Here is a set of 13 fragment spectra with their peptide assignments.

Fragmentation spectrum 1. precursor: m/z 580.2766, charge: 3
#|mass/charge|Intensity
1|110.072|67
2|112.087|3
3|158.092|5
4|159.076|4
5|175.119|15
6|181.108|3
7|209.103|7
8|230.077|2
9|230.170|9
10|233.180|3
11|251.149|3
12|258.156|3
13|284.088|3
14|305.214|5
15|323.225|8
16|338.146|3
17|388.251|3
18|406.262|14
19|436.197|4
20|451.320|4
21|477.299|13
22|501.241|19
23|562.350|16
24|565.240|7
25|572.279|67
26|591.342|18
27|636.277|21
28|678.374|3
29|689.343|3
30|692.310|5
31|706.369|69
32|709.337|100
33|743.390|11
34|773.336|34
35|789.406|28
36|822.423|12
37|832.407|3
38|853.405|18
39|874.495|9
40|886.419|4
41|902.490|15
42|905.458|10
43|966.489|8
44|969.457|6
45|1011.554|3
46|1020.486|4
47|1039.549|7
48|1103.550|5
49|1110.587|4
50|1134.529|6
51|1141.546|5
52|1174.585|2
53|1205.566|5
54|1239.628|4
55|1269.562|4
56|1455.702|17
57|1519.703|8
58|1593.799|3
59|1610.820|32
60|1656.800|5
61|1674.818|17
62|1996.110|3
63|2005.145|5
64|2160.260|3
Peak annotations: {"175.119": "y1", "436.197": "y3", "565.240": "y4", "636.277": "y5", "773.336": "y6", "886.419": "y7", "406.262": "b1", "477.299": "b2", "591.342": "b3", "706.369": "b4", "853.405": "b5", "966.489": "b6", "1103.550": "b7", "1174.585": "b8", "709.337": "b10^2", "158.092": "y1-17", "258.156": "y2-64", "501.241": "y4-64", "572.279": "y5-64", "822.423": "y7-64", "969.457": "y8-64", "1269.562": "y11-64", "689.343": "b4-17", "789.406": "b5-64", "902.490": "b6-64", "1039.549": "b7-64", "1110.587": "b8-64", "1239.628": "b9-64", "678.374": "a4", "181.108": "int HA-28", "209.103": "int HA", "230.077": "int ND", "251.149": "int IH", "338.146": "int HAE", "110.072": "imm H", "112.087": "imm R-17", "305.214": "tag ion"}
First choice: (tmtpro)-TANDM(ox)IHAENM(ox)R
P(correct): 0.99

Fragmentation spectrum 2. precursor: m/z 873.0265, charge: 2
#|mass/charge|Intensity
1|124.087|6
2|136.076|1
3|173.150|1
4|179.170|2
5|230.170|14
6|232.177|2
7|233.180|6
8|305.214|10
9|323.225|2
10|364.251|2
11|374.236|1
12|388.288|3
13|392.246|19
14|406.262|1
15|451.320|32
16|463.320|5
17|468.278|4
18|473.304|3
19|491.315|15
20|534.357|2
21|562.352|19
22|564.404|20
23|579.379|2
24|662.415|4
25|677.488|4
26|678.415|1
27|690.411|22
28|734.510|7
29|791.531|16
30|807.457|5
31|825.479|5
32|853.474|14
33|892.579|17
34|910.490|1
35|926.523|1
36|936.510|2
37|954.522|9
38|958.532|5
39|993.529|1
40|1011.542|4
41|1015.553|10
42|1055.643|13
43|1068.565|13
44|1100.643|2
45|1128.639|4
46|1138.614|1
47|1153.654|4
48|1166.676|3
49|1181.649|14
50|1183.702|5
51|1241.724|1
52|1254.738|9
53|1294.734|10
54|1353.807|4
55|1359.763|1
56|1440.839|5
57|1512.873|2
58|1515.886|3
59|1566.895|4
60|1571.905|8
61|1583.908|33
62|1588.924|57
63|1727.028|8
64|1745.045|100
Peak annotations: {"451.320": "y1", "564.404": "y2", "677.488": "y3", "734.510": "y4", "791.531": "y5", "892.579": "y6", "1055.643": "y7", "1183.702": "y8", "1254.738": "y9", "1353.807": "y10", "392.246": "b1", "491.315": "b2", "562.352": "b3", "690.411": "b4", "853.474": "b5", "954.522": "b6", "1011.542": "b7", "1068.565": "b8", "1181.649": "b9", "1294.734": "b10", "1166.676": "y8-17", "473.304": "b2-18", "936.510": "b6-18", "993.529": "b7-18", "364.251": "a1", "463.320": "a2", "534.357": "a3", "662.415": "a4", "825.479": "a5", "926.523": "a6", "1153.654": "a9", "1745.045": "precursor", "136.076": "imm Y", "305.214": "tag ion"}
First choice: (tmtpro)-SVAQYTGGILK(tmtpro)
P(correct): 0.99

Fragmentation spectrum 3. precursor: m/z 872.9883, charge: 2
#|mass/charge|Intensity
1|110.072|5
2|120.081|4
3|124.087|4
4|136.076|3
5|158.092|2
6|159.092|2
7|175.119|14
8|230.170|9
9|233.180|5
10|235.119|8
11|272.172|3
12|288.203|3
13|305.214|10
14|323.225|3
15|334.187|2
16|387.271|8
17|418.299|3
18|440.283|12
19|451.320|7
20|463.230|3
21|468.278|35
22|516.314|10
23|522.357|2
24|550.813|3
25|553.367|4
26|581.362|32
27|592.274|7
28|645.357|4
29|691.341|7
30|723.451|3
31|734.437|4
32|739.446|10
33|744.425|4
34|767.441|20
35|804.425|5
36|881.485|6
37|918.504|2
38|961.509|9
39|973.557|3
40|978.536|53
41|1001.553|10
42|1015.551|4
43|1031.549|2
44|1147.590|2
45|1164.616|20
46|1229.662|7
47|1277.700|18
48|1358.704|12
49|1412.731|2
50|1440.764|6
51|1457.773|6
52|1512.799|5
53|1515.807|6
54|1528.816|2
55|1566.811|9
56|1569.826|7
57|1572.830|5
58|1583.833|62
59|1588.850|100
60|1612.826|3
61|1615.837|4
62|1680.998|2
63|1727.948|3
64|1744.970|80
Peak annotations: {"175.119": "y1", "288.203": "y2", "387.271": "y3", "516.314": "y4", "645.357": "y5", "744.425": "y6", "881.485": "y7", "978.536": "y8", "1164.616": "y9", "1277.700": "y10", "468.278": "b1", "581.362": "b2", "767.441": "b3", "1001.553": "b5", "550.813": "b6^2", "1229.662": "b7", "1358.704": "b8", "1457.773": "b9", "158.092": "y1-17", "961.509": "y8-17", "1147.590": "y9-17", "440.283": "a1", "553.367": "a2", "739.446": "a3", "973.557": "a5", "1744.970": "precursor", "235.119": "int PH", "334.187": "int PHV", "463.230": "int PHVE", "592.274": "int PHVEE", "691.341": "int PHVEEV", "110.072": "imm H", "136.076": "imm Y", "159.092": "imm W", "305.214": "tag ion"}
First choice: (tmtpro)-YLWPHVEEVLR
P(correct): 0.99

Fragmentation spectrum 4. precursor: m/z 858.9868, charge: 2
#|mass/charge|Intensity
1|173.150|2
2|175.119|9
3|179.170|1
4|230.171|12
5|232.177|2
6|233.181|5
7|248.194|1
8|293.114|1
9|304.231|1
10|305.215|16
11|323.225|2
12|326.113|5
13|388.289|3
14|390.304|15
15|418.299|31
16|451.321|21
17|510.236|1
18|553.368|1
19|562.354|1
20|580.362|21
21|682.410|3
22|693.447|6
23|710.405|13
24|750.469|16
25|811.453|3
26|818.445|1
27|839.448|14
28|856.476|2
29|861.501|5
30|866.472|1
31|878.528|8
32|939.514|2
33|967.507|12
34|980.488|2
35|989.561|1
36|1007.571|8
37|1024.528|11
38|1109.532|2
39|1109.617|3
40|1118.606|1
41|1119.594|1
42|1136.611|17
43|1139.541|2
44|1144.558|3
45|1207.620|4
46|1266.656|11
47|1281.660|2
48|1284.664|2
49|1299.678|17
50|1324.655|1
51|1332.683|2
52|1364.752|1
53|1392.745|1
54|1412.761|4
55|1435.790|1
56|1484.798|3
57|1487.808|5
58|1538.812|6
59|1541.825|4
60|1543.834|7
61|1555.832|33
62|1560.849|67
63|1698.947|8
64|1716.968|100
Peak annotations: {"451.321": "y1", "580.362": "y2", "693.447": "y3", "750.469": "y4", "878.528": "y5", "1007.571": "y6", "1136.611": "y7", "1299.678": "y8", "418.299": "b1", "710.405": "b3", "839.448": "b4", "967.507": "b5", "1024.528": "b6", "1266.656": "b8", "562.354": "y2-18", "861.501": "y5-17", "989.561": "y6-18", "1118.606": "y7-18", "1281.660": "y8-18", "1119.594": "b7-18", "390.304": "a1", "553.368": "a2", "682.410": "a3", "811.453": "a4", "939.514": "a5", "1716.968": "precursor", "293.114": "int YE", "305.215": "tag ion"}
First choice: (tmtpro)-IYEEQGLEK(tmtpro)
P(correct): 0.99

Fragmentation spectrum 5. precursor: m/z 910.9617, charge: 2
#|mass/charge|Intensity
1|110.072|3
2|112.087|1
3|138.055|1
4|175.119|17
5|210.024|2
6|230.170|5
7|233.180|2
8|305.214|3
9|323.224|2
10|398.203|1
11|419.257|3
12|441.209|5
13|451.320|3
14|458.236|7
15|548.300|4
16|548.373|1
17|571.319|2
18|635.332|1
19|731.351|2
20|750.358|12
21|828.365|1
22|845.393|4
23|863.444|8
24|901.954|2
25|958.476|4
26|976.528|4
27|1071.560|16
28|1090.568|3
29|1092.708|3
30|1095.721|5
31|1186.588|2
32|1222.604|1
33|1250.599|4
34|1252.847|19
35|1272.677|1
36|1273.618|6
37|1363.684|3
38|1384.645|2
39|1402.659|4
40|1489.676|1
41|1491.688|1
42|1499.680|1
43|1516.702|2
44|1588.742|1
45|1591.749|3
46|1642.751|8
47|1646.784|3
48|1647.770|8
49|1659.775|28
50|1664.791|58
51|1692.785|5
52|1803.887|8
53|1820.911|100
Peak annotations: {"175.119": "y1", "458.236": "y4", "571.319": "y5", "731.351": "y6", "845.393": "y7", "958.476": "y8", "1071.560": "y9", "1186.588": "y10", "1273.618": "y11", "1402.659": "y12", "419.257": "b1", "548.300": "b2", "635.332": "b3", "750.358": "b4", "863.444": "b5", "976.528": "b6", "1090.568": "b7", "1250.599": "b8", "1363.684": "b9", "441.209": "y4-17", "828.365": "y7-17", "1384.645": "y12-18", "1222.604": "a8", "901.954": "precursor-18^2", "1820.911": "precursor", "112.087": "imm R-17", "305.214": "tag ion"}
First choice: (tmtpro)-NESDILNC(cam)LPADR
P(correct): 0.99

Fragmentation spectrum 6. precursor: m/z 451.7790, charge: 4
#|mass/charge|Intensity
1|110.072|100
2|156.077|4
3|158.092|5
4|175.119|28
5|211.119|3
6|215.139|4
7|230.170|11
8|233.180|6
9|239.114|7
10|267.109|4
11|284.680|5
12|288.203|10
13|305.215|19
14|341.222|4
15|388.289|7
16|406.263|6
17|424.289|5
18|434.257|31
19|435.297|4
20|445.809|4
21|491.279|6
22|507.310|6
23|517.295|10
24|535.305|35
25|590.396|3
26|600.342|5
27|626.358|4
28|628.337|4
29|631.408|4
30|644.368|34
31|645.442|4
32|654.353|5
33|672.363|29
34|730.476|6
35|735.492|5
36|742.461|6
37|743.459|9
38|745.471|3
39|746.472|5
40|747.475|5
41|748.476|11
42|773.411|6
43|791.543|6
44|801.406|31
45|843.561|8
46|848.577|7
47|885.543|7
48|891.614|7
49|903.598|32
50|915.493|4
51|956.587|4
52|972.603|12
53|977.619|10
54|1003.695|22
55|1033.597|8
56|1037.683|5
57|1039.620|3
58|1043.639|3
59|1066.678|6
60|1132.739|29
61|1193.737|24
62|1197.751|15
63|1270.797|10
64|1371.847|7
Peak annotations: {"175.119": "y1", "791.543": "y4", "445.809": "y5^2", "1003.695": "y6", "1132.739": "y7", "434.257": "b1", "535.305": "b2", "672.363": "b3", "801.406": "b4", "158.092": "y1-17", "590.396": "y2-17", "517.295": "b2-18", "654.353": "b3-18", "406.263": "a1", "507.310": "a2", "644.368": "a3", "773.411": "a4", "211.119": "int TH-28", "239.114": "int TH", "267.109": "int HE", "110.072": "imm H", "305.215": "tag ion"}
First choice: (tmtpro)-ETHEIVALK(tmtpro)R
P(correct): 0.99

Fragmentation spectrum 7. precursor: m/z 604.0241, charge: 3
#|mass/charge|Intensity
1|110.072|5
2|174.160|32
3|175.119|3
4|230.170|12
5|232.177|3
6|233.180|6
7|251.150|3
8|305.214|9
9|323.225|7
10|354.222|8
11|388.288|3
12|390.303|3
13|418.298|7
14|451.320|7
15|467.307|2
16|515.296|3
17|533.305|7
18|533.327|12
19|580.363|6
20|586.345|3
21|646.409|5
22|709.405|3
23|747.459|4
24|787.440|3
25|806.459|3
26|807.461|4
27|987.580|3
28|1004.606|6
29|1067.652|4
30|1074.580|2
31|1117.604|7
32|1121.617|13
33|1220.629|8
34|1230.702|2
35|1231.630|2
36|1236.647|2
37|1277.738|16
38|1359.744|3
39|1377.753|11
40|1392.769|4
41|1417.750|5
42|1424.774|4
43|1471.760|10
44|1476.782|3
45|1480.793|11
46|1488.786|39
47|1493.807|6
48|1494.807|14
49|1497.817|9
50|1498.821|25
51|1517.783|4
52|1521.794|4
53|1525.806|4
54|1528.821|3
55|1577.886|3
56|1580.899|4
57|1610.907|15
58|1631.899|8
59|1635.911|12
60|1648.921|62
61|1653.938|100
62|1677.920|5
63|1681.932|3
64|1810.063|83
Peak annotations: {"451.320": "y1", "580.363": "y2", "709.405": "y3", "806.459": "y4", "1277.738": "y8", "1392.769": "y9", "418.298": "b1", "533.327": "b2", "646.409": "b3", "747.459": "b4", "1004.606": "b6", "1230.702": "b8", "1359.744": "b9", "987.580": "b6-17", "390.303": "a1", "1810.063": "precursor", "305.214": "tag ion"}
First choice: (tmtpro)-LDLTTRPEEK(tmtpro)
P(correct): 0.90

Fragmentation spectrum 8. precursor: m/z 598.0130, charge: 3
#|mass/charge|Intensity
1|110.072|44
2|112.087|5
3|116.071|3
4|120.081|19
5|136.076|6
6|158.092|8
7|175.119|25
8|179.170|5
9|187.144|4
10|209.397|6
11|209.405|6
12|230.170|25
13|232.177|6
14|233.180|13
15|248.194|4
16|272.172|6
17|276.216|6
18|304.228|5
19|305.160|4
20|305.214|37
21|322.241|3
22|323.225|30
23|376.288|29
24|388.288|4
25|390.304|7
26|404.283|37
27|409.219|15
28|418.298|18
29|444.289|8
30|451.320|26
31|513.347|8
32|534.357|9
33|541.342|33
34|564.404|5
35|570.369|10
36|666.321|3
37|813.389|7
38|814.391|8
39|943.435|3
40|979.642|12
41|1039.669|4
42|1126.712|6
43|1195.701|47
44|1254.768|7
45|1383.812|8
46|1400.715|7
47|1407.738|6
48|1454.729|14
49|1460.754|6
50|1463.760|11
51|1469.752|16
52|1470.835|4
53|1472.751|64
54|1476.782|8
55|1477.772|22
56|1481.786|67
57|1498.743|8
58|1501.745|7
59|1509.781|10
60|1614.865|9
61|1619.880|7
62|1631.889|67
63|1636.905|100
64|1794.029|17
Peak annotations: {"175.119": "y1", "409.219": "y3", "666.321": "y5", "813.389": "y6", "418.298": "b1", "979.642": "b3", "1126.712": "b4", "1254.768": "b5", "1383.812": "b6", "1470.835": "b7", "158.092": "y1-17", "305.160": "y2-17", "390.304": "a1", "112.087": "imm R-17", "120.081": "imm F", "305.214": "tag ion"}
First choice: (tmtpro)-LK(tmtpro)EFQESFR
P(correct): 0.90

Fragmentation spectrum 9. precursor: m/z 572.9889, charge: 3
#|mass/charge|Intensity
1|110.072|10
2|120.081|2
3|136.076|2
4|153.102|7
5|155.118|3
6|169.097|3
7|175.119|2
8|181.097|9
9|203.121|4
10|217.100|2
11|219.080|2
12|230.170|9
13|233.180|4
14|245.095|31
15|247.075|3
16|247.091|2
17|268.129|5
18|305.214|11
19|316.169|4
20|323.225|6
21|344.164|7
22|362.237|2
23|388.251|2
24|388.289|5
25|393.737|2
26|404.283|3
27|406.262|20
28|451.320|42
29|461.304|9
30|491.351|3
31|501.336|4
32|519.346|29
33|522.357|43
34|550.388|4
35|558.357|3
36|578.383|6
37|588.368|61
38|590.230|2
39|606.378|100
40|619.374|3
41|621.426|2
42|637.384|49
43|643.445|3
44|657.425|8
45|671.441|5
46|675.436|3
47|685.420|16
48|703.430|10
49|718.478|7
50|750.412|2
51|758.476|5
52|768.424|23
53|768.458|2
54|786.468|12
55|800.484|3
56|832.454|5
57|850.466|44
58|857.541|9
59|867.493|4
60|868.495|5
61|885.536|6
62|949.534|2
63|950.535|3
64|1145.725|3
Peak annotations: {"451.320": "y1", "522.357": "y2", "637.384": "y3", "768.424": "y4", "867.493": "y5", "406.262": "b1", "519.346": "b2", "606.378": "b3", "703.430": "b4", "850.466": "b5", "949.534": "b6", "619.374": "y3-18", "750.412": "y4-18", "950.535": "y6-64", "501.336": "b2-18", "588.368": "b3-18", "685.420": "b4-18", "786.468": "b5-64", "832.454": "b5-18", "885.536": "b6-64", "491.351": "a2", "578.383": "a3", "675.436": "a4", "217.100": "int PM(ox)-28", "219.080": "int MD-28", "245.095": "int PM(ox)", "247.075": "int MD", "344.164": "int PM(ox)V", "590.230": "int PM(ox)VMD", "305.214": "tag ion"}
First choice: (tmtpro)-TISPM(ox)VMDAK(tmtpro)
P(correct): 0.99

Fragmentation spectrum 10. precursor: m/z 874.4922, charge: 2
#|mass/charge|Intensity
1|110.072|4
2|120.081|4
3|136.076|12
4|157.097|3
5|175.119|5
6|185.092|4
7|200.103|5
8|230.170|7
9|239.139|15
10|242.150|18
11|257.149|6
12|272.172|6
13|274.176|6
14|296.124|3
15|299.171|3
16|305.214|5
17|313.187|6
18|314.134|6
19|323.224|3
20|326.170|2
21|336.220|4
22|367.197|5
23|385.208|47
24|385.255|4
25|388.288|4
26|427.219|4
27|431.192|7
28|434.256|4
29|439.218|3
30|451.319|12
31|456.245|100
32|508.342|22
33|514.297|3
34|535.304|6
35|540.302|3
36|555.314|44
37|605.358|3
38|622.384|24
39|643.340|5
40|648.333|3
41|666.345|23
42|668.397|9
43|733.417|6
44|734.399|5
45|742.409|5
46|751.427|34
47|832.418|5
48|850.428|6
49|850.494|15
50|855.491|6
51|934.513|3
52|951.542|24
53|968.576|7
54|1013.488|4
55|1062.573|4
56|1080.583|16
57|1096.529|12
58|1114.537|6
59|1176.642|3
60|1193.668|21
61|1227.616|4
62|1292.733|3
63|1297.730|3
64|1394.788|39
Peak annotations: {"451.319": "y1", "508.342": "y2", "622.384": "y3", "751.427": "y4", "850.494": "y5", "951.542": "y6", "1080.583": "y7", "1193.668": "y8", "1292.733": "y9", "257.149": "b2", "385.208": "b3", "456.245": "b4", "555.314": "b5", "668.397": "b6", "605.358": "y3-17", "733.417": "y4-18", "734.399": "y4-17", "934.513": "y6-17", "1062.573": "y7-18", "1176.642": "y8-17", "239.139": "b2-18", "367.197": "b3-18", "439.218": "b4-17", "200.103": "int QA", "242.150": "int LQ", "299.171": "int QAV", "313.187": "int LQA", "305.214": "tag ion"}
First choice: (ac)-TLQAVLETVENGK(tmtpro)
P(correct): 0.99

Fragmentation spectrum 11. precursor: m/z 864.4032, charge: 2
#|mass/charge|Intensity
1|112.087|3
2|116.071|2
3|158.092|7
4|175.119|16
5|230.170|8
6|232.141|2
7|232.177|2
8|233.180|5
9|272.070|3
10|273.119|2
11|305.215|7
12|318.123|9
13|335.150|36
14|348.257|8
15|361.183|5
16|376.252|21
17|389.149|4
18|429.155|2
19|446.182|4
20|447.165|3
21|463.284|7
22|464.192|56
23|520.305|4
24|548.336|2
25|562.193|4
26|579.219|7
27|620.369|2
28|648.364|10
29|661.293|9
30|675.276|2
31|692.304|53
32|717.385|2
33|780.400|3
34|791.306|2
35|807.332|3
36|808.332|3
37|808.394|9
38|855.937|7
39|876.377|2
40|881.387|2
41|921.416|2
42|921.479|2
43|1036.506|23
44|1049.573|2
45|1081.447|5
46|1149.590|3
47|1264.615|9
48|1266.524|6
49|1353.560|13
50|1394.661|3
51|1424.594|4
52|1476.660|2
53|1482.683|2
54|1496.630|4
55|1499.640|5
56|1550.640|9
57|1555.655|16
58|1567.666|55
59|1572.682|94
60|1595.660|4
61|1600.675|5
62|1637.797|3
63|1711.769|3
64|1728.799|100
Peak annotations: {"175.119": "y1", "335.150": "y2", "464.192": "y3", "579.219": "y4", "692.304": "y5", "807.332": "y6", "376.252": "b1", "463.284": "b2", "520.305": "b3", "648.364": "b4", "808.394": "b5", "921.479": "b6", "1036.506": "b7", "1149.590": "b8", "1264.615": "b9", "158.092": "y1-17", "318.123": "y2-17", "446.182": "y3-18", "447.165": "y3-17", "562.193": "y4-17", "675.276": "y5-17", "348.257": "a1", "620.369": "a4", "780.400": "a5", "273.119": "int SGQ", "389.149": "int C(cam)LD", "112.087": "imm R-17", "305.215": "tag ion"}
First choice: (tmtpro)-ASGQC(cam)LDIDEC(cam)R
P(correct): 0.99

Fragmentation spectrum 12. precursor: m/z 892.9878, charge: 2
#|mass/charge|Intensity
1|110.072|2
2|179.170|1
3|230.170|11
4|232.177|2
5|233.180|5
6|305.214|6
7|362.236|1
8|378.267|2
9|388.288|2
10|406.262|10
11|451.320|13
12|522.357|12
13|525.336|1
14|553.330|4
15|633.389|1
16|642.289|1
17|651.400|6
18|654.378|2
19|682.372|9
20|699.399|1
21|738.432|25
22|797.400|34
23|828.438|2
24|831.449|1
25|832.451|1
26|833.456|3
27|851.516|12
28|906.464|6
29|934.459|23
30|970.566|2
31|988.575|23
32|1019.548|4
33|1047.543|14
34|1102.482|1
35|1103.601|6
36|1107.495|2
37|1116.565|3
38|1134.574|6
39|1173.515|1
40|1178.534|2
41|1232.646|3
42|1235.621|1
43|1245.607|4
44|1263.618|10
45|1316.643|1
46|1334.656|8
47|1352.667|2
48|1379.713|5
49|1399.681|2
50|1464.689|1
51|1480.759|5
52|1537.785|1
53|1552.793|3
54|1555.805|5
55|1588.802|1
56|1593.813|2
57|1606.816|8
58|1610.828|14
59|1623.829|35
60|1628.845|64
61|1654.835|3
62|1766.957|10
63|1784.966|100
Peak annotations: {"451.320": "y1", "522.357": "y2", "651.400": "y3", "738.432": "y4", "851.516": "y5", "988.575": "y6", "1103.601": "y7", "1232.646": "y8", "1379.713": "y9", "406.262": "b1", "553.330": "b2", "682.372": "b3", "797.400": "b4", "934.459": "b5", "1047.543": "b6", "1134.574": "b7", "1263.618": "b8", "1334.656": "b9", "633.389": "y3-18", "970.566": "y6-18", "1116.565": "b7-18", "1245.607": "b8-18", "1316.643": "b9-18", "378.267": "a1", "525.336": "a2", "654.378": "a3", "906.464": "a5", "1019.548": "a6", "1235.621": "a8", "1784.966": "precursor", "110.072": "imm H", "305.214": "tag ion"}
First choice: (tmtpro)-TFEDHLSEAK(tmtpro)
P(correct): 0.99

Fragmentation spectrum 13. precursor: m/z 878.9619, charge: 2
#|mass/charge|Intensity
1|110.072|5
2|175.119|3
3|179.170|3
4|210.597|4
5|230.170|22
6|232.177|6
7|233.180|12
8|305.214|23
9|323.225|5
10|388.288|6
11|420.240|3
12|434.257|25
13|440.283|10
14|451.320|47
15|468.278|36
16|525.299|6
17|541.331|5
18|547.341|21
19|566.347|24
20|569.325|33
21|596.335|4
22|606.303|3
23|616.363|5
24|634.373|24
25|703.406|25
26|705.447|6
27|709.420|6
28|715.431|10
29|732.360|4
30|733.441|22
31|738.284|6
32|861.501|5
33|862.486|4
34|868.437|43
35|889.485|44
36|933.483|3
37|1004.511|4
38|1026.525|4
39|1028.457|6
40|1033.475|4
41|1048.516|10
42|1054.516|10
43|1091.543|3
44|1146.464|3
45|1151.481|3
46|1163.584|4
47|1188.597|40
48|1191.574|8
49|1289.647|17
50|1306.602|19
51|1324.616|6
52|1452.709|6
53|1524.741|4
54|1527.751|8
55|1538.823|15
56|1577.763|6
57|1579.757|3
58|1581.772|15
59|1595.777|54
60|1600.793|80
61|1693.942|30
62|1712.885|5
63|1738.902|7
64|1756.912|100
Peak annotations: {"451.320": "y1", "566.347": "y2", "703.406": "y3", "889.485": "y4", "1004.511": "y5", "1091.543": "y6", "1188.597": "y7", "1289.647": "y8", "468.278": "b1", "569.325": "b2", "868.437": "b5", "1054.516": "b6", "1191.574": "b7", "1306.602": "b8", "440.283": "a1", "541.331": "a2", "1026.525": "a6", "1163.584": "a7", "1756.912": "precursor", "738.284": "int PSDWHD", "110.072": "imm H", "305.214": "tag ion"}
First choice: (tmtpro)-YTPSDWHDK(tmtpro)
P(correct): 0.99

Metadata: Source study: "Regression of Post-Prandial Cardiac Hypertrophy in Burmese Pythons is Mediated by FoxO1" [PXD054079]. The sample derives from Python bivittatus. Peptides were generated by digestion with trypsin. Recorded on Q Exactive HF-X. Multiply charged fragments may be listed at their singly charged m/z, since the data were charge-deconvoluted.